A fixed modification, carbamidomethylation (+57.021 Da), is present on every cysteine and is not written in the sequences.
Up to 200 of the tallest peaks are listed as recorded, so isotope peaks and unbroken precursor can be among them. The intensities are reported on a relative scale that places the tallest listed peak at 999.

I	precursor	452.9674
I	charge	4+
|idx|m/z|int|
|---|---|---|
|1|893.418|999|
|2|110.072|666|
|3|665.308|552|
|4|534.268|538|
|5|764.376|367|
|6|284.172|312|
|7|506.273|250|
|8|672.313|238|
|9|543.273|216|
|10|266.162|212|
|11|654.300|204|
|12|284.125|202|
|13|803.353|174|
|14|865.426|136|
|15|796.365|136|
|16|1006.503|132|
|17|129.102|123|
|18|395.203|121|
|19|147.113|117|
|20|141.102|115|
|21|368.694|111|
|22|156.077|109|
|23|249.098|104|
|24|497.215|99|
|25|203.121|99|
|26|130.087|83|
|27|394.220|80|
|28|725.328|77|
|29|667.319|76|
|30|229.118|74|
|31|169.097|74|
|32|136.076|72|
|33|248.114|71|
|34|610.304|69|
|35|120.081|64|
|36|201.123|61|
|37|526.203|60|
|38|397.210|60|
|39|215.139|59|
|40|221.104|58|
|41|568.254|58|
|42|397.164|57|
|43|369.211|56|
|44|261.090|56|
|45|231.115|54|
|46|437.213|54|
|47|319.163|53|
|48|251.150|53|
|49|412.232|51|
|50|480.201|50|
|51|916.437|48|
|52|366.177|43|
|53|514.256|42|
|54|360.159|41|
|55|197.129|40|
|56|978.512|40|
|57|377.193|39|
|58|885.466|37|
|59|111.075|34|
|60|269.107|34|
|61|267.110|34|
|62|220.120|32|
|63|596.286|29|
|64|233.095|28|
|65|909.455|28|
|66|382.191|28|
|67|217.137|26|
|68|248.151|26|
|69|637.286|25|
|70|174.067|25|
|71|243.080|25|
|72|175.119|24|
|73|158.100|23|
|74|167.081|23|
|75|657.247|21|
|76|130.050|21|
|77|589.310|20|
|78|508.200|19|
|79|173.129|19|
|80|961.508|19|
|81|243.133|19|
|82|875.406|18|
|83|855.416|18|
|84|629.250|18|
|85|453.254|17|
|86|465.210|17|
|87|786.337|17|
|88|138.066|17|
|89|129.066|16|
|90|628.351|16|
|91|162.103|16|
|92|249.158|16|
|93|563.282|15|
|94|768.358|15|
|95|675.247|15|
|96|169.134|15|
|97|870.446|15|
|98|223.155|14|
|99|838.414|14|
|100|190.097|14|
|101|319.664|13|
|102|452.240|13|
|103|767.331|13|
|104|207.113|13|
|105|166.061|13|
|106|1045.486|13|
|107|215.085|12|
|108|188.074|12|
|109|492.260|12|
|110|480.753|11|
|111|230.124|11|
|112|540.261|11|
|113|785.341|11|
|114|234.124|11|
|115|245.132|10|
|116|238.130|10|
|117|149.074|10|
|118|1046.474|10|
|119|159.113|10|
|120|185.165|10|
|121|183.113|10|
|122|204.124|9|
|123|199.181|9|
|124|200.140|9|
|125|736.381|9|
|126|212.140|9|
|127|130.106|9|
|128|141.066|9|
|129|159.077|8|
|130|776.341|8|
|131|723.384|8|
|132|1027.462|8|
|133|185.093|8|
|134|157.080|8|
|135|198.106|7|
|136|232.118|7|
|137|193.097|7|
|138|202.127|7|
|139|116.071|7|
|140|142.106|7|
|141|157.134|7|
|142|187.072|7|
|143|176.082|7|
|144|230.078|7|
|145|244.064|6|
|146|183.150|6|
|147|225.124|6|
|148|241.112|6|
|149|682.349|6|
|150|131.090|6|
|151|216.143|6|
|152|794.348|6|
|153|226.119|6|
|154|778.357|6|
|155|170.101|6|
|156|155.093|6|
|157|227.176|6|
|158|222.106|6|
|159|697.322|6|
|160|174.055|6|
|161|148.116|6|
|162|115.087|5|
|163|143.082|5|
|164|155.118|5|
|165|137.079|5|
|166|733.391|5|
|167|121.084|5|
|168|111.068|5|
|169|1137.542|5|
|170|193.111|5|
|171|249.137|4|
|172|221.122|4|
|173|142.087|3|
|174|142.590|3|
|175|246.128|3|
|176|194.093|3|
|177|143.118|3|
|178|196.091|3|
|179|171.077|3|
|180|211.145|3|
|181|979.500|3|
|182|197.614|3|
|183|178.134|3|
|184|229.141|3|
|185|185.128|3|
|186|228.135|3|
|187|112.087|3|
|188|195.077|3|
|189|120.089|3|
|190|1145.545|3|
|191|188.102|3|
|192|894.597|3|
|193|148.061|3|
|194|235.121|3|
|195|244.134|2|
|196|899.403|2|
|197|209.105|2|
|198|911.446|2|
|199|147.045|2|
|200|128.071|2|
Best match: PADLHMVEIMEMQHK
How sure: 99%
Other contenders: nothing close
PTMs: none | Molecular formula: C77H125N21O23S3 | Monoisotopic mass: 1807.8419 Da | Precursor error: -0.8 ppm | Matched intensity: 75% | Cleavages seen: 13 of 14 | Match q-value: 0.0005 | Order not fixed by the main ion series: P1-A2
Peak labels: 893.418 b8; 110.072 imm. H; 665.308 b6; 534.268 b5; 764.376 b7; 284.172 y2; 506.273 a5; 672.313 y5; 543.273 y4; 266.162 y2-H2O; 654.300 y5-H2O; 284.125 b3; 803.353 y6; 865.426 a8; 1006.503 b9; 129.102 y1-H2O; 395.203 y3-NH3; 147.113 y1; 141.102 a2; 497.215 DLHM internal; 203.121 MV-CO internal; 130.087 y1-NH3; 394.220 y3-H2O; 229.118 DL internal; 169.097 b2; 201.123 DL-CO internal; 397.210 b4; 215.139 EI-CO internal; 397.164 MQH internal; 369.211 a4; 261.090 ME internal; 231.115 MV internal; 437.213 ADLH internal; 251.150 LH internal; 412.232 y3; 916.437 y7; 366.177 DLH internal; 360.159 MVE internal; 978.512 a9; 111.075 imm. H iso1; 269.107 HM internal; 233.095 ME-CO internal; 382.191 y9³⁺; 217.137 IM-CO internal; 243.080 ME-H2O internal; 243.133 EI internal; 875.406 b8-H2O; 223.155 LH-CO internal; 1045.486 y8; 230.124 DL internal iso1; 785.341 y6-H2O; 245.132 IM internal; 204.124 MV-CO internal iso1; 736.381 a7; 130.106 y1-H2O iso1; 159.077 AD-CO internal; 1027.462 y8-H2O; 198.106 y3-NH3²⁺; 232.118 MV internal iso1; 202.127 DL-CO internal iso1; 142.106 a2 iso1; 187.072 AD internal; 225.124 EI-H2O internal; 241.112 HM-CO internal; 131.090 y1-NH3 iso1; 216.143 EI-CO internal iso1; 170.101 b2 iso1; 148.116 y1 iso1; 1137.542 b10; 142.590 y2²⁺; 244.134 EI internal iso1

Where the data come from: Species listed for the study: Spodoptera frugiperda and Trichoplusia ni. Sample details: strain: Sf21; material: cells; extract: tryptic peptides, high pH reversed-phase prefractionated; method: MaxQuant Andromeda peak list, HCD FTMS. The protein sample was treated with trypsin for digestion. Charge deconvolution was applied to those fragments whose charge was readable.